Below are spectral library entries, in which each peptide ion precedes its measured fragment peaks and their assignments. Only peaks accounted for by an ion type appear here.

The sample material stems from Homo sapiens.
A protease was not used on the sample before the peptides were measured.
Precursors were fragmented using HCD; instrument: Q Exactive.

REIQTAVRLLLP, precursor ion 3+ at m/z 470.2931
101.071;2[imm. Q] 102.055;2[imm. E] 116.071;100[y1] 229.154;7[y2] 353.180;2[internal EIQ-H2O] 371.193;3[internal EIQ]
399.235;3[b3] 477.777;8[b8++] 525.810;2[b9-NH3++] 527.292;3[b4] 534.321;13[b9++] 581.856;4[b10-H2O++]
582.352;5[b10-NH3++] 590.862;64[b10++] 610.325;2[b5-H2O] 611.424;3[y5] 628.343;2[b5] 638.396;3[b11-H2O++]
638.895;5[b11-NH3++] 647.403;75[b11++] 710.491;4[y6] 781.528;2[y7] 882.578;2[y8]
Probability correct: 0.99